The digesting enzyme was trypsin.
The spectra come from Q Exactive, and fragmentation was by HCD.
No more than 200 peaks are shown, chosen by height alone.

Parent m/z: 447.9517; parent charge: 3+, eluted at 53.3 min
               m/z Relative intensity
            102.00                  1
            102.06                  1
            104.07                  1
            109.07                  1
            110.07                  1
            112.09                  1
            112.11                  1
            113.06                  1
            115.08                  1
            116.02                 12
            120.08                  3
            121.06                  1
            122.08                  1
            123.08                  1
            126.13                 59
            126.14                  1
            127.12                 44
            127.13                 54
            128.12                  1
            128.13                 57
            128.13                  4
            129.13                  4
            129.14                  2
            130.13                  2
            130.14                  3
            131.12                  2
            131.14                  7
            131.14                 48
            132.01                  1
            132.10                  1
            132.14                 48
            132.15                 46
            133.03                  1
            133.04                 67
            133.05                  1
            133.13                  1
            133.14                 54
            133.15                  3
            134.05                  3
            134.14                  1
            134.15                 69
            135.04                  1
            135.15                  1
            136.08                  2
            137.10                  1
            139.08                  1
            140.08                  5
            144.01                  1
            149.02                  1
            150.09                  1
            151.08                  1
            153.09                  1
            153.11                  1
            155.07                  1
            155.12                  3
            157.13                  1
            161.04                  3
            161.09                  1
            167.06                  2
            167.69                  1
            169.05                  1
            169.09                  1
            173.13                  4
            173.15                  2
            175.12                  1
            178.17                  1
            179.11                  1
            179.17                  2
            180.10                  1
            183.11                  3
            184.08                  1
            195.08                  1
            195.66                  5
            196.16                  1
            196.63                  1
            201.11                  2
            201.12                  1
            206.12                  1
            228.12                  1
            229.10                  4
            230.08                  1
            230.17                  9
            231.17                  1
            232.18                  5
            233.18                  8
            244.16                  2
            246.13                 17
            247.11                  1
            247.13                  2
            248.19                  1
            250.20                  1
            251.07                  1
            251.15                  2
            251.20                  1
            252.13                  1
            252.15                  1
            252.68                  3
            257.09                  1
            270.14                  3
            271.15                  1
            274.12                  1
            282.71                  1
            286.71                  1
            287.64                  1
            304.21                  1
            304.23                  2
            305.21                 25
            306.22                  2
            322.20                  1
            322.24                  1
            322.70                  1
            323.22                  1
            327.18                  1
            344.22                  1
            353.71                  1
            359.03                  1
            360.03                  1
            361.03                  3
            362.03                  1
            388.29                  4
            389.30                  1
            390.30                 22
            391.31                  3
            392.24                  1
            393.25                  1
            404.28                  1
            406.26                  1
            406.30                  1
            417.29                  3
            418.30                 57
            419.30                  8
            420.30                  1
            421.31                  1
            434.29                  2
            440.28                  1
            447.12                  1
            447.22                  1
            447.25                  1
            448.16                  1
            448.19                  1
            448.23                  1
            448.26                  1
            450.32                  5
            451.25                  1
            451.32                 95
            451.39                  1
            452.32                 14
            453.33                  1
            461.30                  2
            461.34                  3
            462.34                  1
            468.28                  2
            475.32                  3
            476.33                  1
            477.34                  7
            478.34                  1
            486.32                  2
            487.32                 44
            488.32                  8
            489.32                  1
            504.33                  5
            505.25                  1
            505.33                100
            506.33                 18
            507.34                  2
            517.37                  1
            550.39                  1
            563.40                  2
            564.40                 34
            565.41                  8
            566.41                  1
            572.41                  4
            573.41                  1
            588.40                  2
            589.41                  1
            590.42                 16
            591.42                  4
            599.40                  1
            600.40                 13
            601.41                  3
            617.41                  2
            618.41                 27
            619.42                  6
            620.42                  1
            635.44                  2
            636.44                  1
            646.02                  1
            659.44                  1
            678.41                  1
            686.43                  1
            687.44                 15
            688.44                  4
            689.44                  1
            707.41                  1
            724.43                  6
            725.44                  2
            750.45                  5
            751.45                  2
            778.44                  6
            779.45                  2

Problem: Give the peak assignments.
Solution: 451.32 (y1); 564.40 (y2); 282.71 (y2++); 635.44 (y3); 392.24 (b1); 505.33 (b2); 707.41 (b4); 778.44 (b5); 434.29 (y1-NH3); 618.41 (y3-NH3); 487.32 (b2-H2O); 477.34 (a2); 750.45 (a5); 274.12 (int(MAA)); 305.21 (whole tag); 126.13 (reporter); 127.12 (reporter); 127.13 (reporter); 128.13 (reporter); 128.13 (reporter); 129.13 (reporter); 129.14 (reporter); 130.13 (reporter); 130.14 (reporter); 131.14 (reporter); 131.14 (reporter); 132.14 (reporter); 132.15 (reporter); 133.14 (reporter); 133.15 (reporter); 134.15 (reporter); 135.15 (reporter); 306.22 (whole tag iso1); 393.25 (b1 iso1); 452.32 (y1 iso1); 453.33 (y1 iso2); 478.34 (a2 iso1); 488.32 (b2-H2O iso1); 489.32 (b2-H2O iso2); 506.33 (b2 iso1); 507.34 (b2 iso2); 565.41 (y2 iso1); 566.41 (y2 iso2); 619.42 (y3-NH3 iso1); 620.42 (y3-NH3 iso2); 636.44 (y3 iso1); 751.45 (a5 iso1); 779.45 (b5 iso1)

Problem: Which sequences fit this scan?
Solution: (+304.21)-SIMAALK(+304.21)
Est. probability: 90%

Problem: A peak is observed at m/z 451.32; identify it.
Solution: m/z 451.32 represents y1, namely the last residue (K), charge 1+.